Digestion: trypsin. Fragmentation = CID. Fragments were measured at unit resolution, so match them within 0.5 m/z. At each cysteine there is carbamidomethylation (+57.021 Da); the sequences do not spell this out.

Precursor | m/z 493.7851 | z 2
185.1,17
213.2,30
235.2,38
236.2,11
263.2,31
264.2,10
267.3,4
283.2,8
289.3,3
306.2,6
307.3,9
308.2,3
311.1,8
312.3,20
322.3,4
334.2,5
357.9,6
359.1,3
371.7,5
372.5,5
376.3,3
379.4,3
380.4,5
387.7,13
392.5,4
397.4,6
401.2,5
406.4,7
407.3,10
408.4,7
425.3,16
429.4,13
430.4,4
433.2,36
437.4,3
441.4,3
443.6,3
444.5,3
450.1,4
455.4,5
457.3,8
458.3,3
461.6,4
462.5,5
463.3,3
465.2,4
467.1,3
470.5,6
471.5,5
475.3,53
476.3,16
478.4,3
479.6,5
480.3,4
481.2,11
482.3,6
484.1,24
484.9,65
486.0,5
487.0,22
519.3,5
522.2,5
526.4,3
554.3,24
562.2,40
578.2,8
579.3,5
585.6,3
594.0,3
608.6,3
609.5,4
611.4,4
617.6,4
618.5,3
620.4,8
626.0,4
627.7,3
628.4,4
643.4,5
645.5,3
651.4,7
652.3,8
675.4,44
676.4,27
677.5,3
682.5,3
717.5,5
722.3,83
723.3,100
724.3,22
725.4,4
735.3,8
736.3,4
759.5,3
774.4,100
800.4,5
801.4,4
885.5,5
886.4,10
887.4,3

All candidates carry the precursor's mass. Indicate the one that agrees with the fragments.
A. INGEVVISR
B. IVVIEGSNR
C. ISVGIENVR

Which one? B, IVVIEGSNR.

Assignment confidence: very strong, 99%
Interpreted peaks: y(2) 289.3, y(3) 376.3, y(4) 433.2, y(5) 562.2, y(6) 675.4, y(7) 774.4, y(7)(2+) 387.7, b(2) 213.2, b(3) 312.3, b(4) 425.3, b(5) 554.3, b(6) 611.4, b(4)-H2O 407.3, a(2) 185.1, prec-H2O(2+) 484.9